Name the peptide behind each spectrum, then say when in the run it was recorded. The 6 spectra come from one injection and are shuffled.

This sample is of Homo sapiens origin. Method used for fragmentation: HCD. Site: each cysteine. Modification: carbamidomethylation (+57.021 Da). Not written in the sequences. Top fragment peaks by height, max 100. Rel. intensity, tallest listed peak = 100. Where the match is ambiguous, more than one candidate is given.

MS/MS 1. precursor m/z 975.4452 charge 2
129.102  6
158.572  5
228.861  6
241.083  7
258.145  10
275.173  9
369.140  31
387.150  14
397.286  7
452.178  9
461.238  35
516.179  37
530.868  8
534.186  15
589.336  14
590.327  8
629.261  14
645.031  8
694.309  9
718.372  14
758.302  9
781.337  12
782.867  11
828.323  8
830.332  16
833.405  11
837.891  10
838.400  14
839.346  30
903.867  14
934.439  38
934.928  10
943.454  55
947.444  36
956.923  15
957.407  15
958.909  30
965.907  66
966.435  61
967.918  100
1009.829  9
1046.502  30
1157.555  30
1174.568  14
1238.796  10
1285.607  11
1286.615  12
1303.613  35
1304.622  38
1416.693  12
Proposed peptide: EEQM(ox)IEQVNDEKGEQK
Assignment confidence: very strong, 99%
Peak annotations:
mz,ion
129.102,y1-H2O
241.083,b2-H2O
258.145,y2-NH3
275.173,y2
369.140,b3-H2O
387.150,b3
461.238,y4
516.179,b4-H2O
534.186,b4
589.336,y5
629.261,b5-H2O
718.372,y6
758.302,b6-H2O
833.405,y7
837.891,y14-NH3++
947.444,y8
966.435,p-H2O++
1046.502,y9
1157.555,y10-NH3
1174.568,y10
1285.607,y11-H2O
1286.615,y11-H2O isotope
1303.613,y11
1304.622,y11 isotope
1416.693,y12
Eluted at 28.9 min

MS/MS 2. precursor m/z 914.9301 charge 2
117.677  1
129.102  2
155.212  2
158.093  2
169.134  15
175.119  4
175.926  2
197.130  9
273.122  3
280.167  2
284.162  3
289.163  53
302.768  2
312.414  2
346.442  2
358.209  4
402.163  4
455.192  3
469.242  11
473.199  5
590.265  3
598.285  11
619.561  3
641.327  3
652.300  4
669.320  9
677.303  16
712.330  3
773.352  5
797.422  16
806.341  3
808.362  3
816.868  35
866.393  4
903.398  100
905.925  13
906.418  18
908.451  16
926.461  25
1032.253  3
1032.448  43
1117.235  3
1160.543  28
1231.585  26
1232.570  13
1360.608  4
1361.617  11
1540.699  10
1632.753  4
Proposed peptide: PVSGQEAKEPESWDGGR
Assignment confidence: very strong, 99%
Peak annotations:
mz,ion
158.093,y1-NH3
169.134,a2
175.119,y1
197.130,b2
273.122,int(SGQ)
284.162,b3
289.163,y3
402.163,int(SGQE)
469.242,b5
590.265,y5
598.285,b6
641.327,a7
652.300,b7-NH3
669.320,b7
677.303,y6
773.352,y14++
797.422,b8
806.341,y7
808.362,y15-NH3++
816.868,y15++
866.393,y16++
903.398,y8
905.925,p-H2O++
906.418,p-NH3++
908.451,b9-H2O
926.461,b9
1032.448,y9
1160.543,y10
1231.585,y11
1360.608,y12
1540.699,b14
1632.753,y15
Eluted at 31.9 min

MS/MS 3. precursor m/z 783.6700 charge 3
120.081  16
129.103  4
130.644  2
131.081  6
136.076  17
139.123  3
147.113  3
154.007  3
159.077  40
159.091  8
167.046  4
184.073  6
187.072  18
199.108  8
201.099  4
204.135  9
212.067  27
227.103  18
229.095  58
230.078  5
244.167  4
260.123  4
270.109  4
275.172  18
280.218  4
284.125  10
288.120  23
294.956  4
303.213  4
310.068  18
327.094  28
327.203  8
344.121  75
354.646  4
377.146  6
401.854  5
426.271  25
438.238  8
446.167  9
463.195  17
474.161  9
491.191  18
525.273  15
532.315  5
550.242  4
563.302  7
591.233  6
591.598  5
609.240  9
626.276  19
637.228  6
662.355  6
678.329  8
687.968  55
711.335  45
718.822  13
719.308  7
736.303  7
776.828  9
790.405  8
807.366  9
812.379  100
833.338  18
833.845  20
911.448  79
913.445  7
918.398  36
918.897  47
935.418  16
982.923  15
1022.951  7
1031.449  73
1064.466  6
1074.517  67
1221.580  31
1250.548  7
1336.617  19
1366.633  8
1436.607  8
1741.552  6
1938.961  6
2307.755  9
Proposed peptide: TGEPEGLNDGEWEQEDMERK
Assignment confidence: very strong, 99%
Peak annotations:
mz,ion
129.103,y1-H2O
131.081,a2
147.113,y1
159.077,b2
159.091,imm W
260.123,a3
270.109,b3-H2O
284.125,int(GEP)
288.120,b3
303.213,y2
563.302,y4
626.276,int(PEGLND)
678.329,y5
687.968,y17+++
718.822,y11++
807.366,y6
833.338,y13++
833.845,y13++ isotope
918.398,y15++
918.897,y15++ isotope
935.418,y7
982.923,y16++
1022.951,y17-NH3++
1031.449,y17++
1064.466,y8
1250.548,y9
1436.607,y11
Eluted at 37.5 min

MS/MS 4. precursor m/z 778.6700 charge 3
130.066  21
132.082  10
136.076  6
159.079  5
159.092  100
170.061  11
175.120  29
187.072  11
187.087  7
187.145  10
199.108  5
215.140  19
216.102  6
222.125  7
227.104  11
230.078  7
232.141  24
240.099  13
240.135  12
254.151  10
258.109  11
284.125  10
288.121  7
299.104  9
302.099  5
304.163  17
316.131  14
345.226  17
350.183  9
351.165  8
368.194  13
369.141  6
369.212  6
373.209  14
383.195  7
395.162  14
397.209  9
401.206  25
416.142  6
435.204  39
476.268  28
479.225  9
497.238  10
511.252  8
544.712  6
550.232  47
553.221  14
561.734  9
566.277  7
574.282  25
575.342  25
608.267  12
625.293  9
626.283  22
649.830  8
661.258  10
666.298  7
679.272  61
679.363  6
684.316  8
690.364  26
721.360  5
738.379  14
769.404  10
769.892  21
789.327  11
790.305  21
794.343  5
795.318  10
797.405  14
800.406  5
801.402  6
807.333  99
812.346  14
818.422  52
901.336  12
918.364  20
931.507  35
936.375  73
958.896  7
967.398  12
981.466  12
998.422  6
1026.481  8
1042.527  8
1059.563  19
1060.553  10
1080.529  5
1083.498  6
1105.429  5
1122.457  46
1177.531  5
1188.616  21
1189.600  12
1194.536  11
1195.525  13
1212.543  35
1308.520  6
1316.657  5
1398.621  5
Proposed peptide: LTGEPEGLNDGEWEQEDMER
Assignment confidence: very strong, 99%
Peak annotations:
mz,ion
159.092,imm W
175.120,y1
187.072,int(GE)
187.145,a2
199.108,int(EP-CO)
215.140,b2
227.104,int(EP)
230.078,int(ND)
240.099,int(EQ-H2O)
254.151,b3-H2O
258.109,int(EQ)
284.125,int(GEP)
288.121,int(TGE)
302.099,int(DGE)
304.163,y2
316.131,int(EW)
373.209,a4
383.195,b4-H2O
395.162,y6-H2O++
397.209,int(PEGL)
401.206,b4
416.142,int(NDGE)
435.204,y3
511.252,int(PEGLN)
550.232,y4
553.221,y8-NH3++
561.734,y8++
626.283,int(PEGLND)
661.258,y5-H2O
679.272,y5
684.316,b7
789.327,y6-H2O
790.305,y6-NH3
797.405,b8
807.333,y6
918.364,y7-H2O
936.375,y7
958.896,y16-NH3++
967.398,y16++
1026.481,b10
1083.498,b11
1105.429,y8-NH3
1122.457,y8
1194.536,b12-H2O
1195.525,b12-NH3
1212.543,b12
1308.520,y10
1398.621,b13
Eluted at 42.2 min

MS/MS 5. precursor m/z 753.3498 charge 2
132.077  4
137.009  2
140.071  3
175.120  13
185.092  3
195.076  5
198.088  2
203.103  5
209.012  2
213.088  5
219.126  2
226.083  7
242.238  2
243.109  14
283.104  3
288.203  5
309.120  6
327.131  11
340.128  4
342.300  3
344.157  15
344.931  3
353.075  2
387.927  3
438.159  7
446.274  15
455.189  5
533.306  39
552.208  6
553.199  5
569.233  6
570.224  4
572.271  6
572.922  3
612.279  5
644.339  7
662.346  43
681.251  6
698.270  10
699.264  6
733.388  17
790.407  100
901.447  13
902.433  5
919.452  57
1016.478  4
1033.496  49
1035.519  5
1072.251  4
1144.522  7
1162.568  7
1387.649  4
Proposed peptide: ETNQNEGAESGTIR
Assignment confidence: very strong, 99%
Peak annotations:
mz,ion
175.120,y1
203.103,a2
213.088,b2-H2O
243.109,int(NQ)
288.203,y2
327.131,b3-H2O
344.157,int(TNQ)
446.274,y4
455.189,b4-H2O
533.306,y5
569.233,b5-H2O
570.224,b5-NH3
572.271,y11-H2O++
644.339,y6-H2O
662.346,y6
699.264,b6-NH3
733.388,y7
790.407,y8
901.447,y9-H2O
902.433,y9-NH3
919.452,y9
1016.478,y10-NH3
1033.496,y10
1144.522,y11-NH3
Eluted at 21.7 min

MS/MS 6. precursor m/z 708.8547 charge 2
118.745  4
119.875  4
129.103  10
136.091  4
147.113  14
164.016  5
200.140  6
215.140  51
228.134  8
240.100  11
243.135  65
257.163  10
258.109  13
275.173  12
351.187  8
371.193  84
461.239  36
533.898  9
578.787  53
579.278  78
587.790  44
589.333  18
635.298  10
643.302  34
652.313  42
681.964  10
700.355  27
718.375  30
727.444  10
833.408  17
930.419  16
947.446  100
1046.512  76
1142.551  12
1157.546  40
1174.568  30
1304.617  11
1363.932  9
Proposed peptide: IEQVNDEKGEQK
Assignment confidence: very strong, 99%
Peak annotations:
mz,ion
129.103,y1-H2O
147.113,y1
200.140,int(QV-CO)
215.140,a2
228.134,int(QV)
240.100,int(EQ-H2O)
243.135,b2
257.163,y2-H2O
258.109,int(EQ)
275.173,y2
371.193,b3
461.239,y4
578.787,y10-H2O++
579.278,y10-NH3++
587.790,y10++
589.333,y5
643.302,y11-H2O++
652.313,y11++
700.355,y6-H2O
718.375,y6
833.408,y7
930.419,y8-NH3
947.446,y8
1046.512,y9
1142.551,b10
1157.546,y10-NH3
1174.568,y10
Eluted at 20.4 min